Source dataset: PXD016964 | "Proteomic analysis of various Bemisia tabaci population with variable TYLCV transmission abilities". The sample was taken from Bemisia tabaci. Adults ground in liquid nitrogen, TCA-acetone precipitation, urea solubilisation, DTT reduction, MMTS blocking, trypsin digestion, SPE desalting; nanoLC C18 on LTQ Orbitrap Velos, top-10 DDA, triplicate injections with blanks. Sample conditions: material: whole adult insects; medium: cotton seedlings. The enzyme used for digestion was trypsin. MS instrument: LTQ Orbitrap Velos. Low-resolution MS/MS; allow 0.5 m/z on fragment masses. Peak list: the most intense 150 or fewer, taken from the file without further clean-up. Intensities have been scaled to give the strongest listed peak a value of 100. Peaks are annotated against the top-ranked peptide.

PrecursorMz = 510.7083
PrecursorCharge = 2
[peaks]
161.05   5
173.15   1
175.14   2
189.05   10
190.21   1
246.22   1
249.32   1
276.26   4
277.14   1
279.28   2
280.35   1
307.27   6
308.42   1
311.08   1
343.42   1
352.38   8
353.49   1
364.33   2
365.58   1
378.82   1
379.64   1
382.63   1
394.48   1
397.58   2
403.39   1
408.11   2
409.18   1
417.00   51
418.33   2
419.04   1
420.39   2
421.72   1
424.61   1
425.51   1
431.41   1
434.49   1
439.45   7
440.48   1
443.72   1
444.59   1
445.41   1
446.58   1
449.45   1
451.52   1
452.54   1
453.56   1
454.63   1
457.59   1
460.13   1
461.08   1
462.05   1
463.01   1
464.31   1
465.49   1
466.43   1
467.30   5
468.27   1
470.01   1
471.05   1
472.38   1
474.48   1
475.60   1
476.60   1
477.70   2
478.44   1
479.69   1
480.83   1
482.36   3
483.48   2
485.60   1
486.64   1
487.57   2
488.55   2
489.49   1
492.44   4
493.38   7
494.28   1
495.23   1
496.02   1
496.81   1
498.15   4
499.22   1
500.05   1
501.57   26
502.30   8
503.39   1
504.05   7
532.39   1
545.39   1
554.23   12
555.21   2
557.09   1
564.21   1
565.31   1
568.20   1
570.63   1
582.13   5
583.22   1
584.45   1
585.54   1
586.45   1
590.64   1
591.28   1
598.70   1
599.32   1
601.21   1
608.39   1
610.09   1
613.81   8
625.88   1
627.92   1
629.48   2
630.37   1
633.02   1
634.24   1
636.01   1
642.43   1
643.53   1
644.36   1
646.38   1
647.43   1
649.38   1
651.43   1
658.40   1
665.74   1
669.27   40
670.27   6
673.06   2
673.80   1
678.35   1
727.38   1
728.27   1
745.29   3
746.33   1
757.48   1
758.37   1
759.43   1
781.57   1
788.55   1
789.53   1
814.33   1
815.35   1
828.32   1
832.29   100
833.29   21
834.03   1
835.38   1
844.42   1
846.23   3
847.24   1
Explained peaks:
ion	m/z
y2 +TR	276.26
y3 +Y	439.45
y4 +D	554.23
y5 +D	669.27
y6 +Y	832.29
y6²⁺	417.00
y7²⁺ +M	482.36
b2 +GM	189.05
b3 +Y	352.38
b4 +D	467.30
b5 +D	582.13
b6 +Y	745.29
b7 +T	846.23
a2	161.05
parent-H2O²⁺	501.57
b3 isotope	353.49
y3 isotope	440.48
b4 isotope	468.27
y4 isotope	555.21
b5 isotope	583.22
y5 isotope	670.27
b6 isotope	746.33
y6 isotope	833.29
b7 isotope	847.24
Rank 1: GMYDDYTR [99%]
PTMs: none
Molecular formula: C43H61N11O16S
Matched intensity: 69%
Backbone bonds with an ion: 7 of 7
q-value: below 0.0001
Residues whose order the peaks leave open: none